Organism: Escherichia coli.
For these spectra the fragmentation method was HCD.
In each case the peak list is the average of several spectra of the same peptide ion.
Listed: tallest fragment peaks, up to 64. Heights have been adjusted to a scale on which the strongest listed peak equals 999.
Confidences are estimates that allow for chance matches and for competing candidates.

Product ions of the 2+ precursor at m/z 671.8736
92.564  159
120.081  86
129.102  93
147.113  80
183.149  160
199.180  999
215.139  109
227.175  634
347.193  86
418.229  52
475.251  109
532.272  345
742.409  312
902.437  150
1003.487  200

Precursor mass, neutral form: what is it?
1341.733 Da, where the mass equals 2 times (m/z − 1.00728).

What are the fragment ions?
y1 +K 147.113
y3 +AE 347.193
y4 +A 418.229
y5 +G 475.251
y6 +G 532.272
y8 +PI 742.409
y10 +GC 902.437
y11 +T 1003.487
b2 +IL 227.175
y1-H2O 129.102
a2 199.180
IT internal 215.139

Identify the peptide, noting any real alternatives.
ILITGCPIGGAAEK (confidence 99%)

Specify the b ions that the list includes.
b2.